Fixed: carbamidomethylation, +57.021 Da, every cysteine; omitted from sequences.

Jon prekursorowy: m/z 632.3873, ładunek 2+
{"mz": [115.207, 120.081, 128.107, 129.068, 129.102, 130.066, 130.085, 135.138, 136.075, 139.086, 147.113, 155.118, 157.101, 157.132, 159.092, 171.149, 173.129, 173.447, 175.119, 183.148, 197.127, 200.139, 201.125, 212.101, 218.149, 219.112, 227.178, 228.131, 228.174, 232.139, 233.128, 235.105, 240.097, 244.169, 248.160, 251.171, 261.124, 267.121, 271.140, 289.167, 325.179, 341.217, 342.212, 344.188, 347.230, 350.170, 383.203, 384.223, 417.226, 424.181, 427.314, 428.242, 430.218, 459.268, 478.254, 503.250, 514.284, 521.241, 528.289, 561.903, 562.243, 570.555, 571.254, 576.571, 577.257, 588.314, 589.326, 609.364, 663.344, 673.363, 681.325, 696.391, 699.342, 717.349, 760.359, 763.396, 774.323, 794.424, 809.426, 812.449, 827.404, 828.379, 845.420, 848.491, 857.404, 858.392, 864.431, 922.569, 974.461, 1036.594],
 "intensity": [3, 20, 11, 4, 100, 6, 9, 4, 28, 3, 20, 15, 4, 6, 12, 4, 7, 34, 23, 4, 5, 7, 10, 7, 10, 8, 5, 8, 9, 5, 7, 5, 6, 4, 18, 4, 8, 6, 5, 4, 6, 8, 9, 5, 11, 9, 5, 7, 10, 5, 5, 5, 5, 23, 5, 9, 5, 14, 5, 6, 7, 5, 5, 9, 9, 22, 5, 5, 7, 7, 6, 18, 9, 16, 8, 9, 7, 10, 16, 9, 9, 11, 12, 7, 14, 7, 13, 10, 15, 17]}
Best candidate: VKNLISYVVTK
Match confidence: high
Other possibilities: n/a
Formula: C59H102N14O16
Precursor mass error: +0.2 ppm
Source protein: LETM1 domain-containing protein 1 (Letmd1, Q924L1)
Position in protein: 53-63
Species: Mus musculus
Order not fixed by the main ion series: V1-K2, Y7-V8
Peak labels: {"y1-H2O": 129.102, "y1-NH3": 130.085, "imm(Y)": 136.075, "y1": 147.113, "b2": 228.174, "y2": 248.160, "b3": 342.212, "y3": 347.230, "b8²⁺": 459.268, "y5": 609.364, "y6": 696.391, "y8": 922.569, "y9": 1036.594}

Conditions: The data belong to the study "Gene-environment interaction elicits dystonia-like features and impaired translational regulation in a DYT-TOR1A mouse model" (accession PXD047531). Sample organism: Mus musculus. Sample details: material: cerebral cortex; treatment: naive (no nerve injury); fraction: 5. Proteins were proteolysed with trypsin. Setup: Orbitrap Fusion, HCD.